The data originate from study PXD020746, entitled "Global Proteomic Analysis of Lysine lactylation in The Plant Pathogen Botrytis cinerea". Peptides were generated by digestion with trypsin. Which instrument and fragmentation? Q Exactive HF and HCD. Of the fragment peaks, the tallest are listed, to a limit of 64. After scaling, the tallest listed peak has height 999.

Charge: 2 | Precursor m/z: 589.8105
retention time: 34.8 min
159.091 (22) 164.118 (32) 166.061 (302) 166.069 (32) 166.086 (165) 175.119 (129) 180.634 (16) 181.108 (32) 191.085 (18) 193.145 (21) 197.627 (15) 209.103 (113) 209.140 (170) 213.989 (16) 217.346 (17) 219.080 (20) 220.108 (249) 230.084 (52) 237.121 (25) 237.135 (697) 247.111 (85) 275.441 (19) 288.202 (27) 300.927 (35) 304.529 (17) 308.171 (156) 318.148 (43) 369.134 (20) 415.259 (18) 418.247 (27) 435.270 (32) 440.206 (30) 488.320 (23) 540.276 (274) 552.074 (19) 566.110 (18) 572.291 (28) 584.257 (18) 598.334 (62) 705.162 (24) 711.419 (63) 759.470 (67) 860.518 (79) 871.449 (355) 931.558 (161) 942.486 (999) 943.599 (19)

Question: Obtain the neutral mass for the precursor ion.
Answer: Subtract 1.00728 from the m/z and multiply the result by 2: 1177.606 Da.

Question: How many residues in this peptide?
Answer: It contains 9 residues.

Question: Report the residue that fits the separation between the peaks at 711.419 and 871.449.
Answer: Between the peaks lies a gap of 160.030, matching cysteine (C) with carbamidomethylation, for which the residue mass is 160.031.

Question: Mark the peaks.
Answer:
175.119 y1
181.108 internal HA-CO
209.103 internal HA
209.140 a2
237.135 b2
288.202 y2
308.171 b3
369.134 internal HAC(cam)
418.247 y3-NH3
435.270 y3
540.276 y8^2+
584.257 internal C(cam)LYF
598.334 y4
711.419 y5
871.449 y6
942.486 y7

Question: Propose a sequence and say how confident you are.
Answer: VHAC(cam)LYFIR (confidence 0.99)

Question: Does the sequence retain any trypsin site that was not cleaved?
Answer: Zero missed sites.

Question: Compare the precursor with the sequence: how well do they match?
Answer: We calculate m/z 589.8106, so the error is -0.2 ppm.

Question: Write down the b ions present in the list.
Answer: b2 and b3.

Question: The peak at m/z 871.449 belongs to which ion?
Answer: m/z 871.449 is identified as y6, representing the last 6 residues (CLYFIR), charge 1+.